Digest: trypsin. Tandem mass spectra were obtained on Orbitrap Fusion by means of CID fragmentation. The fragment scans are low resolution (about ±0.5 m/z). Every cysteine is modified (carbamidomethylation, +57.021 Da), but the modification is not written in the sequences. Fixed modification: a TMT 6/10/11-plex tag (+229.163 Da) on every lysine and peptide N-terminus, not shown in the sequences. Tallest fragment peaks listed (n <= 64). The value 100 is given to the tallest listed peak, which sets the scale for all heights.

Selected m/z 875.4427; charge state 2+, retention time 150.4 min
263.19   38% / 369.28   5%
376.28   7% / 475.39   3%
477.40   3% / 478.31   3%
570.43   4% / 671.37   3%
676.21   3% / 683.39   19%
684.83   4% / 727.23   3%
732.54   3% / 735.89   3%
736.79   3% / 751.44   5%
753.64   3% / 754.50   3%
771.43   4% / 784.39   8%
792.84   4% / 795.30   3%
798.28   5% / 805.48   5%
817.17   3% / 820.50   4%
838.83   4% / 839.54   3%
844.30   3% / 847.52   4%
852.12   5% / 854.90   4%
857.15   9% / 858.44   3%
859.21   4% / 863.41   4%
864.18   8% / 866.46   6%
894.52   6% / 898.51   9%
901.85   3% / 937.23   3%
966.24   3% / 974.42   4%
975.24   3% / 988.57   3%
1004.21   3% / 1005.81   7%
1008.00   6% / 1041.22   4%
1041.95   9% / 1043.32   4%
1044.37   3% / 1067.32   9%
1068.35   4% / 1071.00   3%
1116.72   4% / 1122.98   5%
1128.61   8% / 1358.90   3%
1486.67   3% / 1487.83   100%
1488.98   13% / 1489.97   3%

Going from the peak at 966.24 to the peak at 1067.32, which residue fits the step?
The gap comes to 101.08. The residue that fits is threonine (T), residue mass 101.05.

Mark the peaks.
263.19 is y2 +PF | 966.24 is y8 | 1067.32 is y9 +T | 570.43 is b3 +INL | 683.39 is b4 +I | 784.39 is b5 +T | 898.51 is b6 +N | 1128.61 is b8 +TE | 1487.83 is b11 +DDE | 866.46 is p-H2O^2 | 1068.35 is y9+i | 1488.98 is b11+i

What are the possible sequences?
INLITNTEDDEPF
Probability correct: 99%